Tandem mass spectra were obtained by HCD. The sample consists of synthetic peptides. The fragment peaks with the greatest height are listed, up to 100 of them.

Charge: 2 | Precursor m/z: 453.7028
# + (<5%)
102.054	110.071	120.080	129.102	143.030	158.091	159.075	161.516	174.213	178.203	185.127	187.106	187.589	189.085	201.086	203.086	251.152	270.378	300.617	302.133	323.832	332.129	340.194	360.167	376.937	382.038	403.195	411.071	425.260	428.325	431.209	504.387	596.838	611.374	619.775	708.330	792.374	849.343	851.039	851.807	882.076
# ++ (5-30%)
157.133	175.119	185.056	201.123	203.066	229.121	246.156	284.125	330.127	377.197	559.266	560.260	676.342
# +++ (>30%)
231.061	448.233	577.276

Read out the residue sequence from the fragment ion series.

The precursor appears at m/z 453.7028 with charge 2+; its neutral mass is 905.391 Da.

From a start of water plus a proton (19.018), the y ions read from the C-terminal end:
y1 175.119: +156.101 = R
y2 246.156: +71.037 = A
y3 377.197: +131.041 = M
y4 448.233: +71.036 = A
y5 577.276: +129.043 = E
y6 676.342: +99.066 = V
From the last y ion to the intact peptide (MH+): 230.06 = tentatively D + D

b series, reading in from the N-terminus, initial value a proton (1.007):
b2 231.061: +230.054 = tentatively D + D
b3 330.127: +99.066 = V

The steps fix [230.054]VEAMAR, where a mass stands for residues that they leave open.

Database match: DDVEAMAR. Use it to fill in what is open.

DD weighs 230.054, for the gap of 230.054.
Whole peptide: calculated 905.391 Da, measured 905.391.

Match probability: 0.99
Ions assigned:
102.054,E immonium
158.091,y1-NH3
175.119,y1
201.086,int EA
203.066,a2
203.086,int AM
231.061,b2
246.156,y2
302.133,a3
330.127,b3
332.129,int EAM
360.167,y3-NH3
377.197,y3
431.209,y4-NH3
448.233,y4
559.266,y5-H2O
577.276,y5
676.342,y6